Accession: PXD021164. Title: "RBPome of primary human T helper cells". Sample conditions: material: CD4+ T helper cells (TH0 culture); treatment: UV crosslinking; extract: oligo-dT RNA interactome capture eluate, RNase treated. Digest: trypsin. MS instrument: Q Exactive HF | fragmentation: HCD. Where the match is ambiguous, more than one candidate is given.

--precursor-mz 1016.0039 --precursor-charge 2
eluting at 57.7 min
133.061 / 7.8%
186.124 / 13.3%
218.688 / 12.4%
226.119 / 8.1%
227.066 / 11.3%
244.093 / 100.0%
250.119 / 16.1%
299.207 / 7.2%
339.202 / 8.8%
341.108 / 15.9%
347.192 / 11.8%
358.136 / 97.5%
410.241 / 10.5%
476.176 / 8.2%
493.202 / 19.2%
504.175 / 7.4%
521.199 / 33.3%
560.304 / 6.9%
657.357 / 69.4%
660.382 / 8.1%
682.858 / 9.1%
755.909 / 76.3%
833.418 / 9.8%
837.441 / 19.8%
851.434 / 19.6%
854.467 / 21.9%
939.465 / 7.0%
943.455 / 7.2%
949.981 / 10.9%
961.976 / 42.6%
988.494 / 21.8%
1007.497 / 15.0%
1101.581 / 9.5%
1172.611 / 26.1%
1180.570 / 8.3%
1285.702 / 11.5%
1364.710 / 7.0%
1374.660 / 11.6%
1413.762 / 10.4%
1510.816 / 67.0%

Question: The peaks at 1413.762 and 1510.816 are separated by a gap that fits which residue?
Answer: With a residue mass of 97.053, proline (P) matches the gap of 97.054.

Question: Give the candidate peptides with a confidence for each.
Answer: DQNYPGAIAIHH(cam)PNVAEK
Estimated confidence: fairly high
Alternative assignments: -

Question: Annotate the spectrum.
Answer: 347.192 y3 | 560.304 y5 | 657.357 y6 | 851.434 y7 | 988.494 y8 | 1101.581 y9 | 1172.611 y10 | 1285.702 y11 | 1413.762 y13 | 1510.816 y14 | 755.909 y14++ | 837.441 y15++ | 244.093 b2 | 358.136 b3 | 521.199 b4 | 1180.570 b11 | 1374.660 b12 | 833.418 y7-H2O | 949.981 y17-NH3++ | 227.066 b2-NH3 | 341.108 b3-NH3 | 504.175 b4-NH3 | 493.202 a4 | 1007.497 precursor-NH3++ | 226.119 int PGA | 339.202 int PGAI | 410.241 int PGAIA

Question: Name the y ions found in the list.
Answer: y3, y5, y6, y7, y8, y9, y10, y11, y13, y14 and y15.

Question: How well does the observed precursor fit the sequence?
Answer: The calculated m/z comes out at 1016.0058, for an error of -1.8 ppm.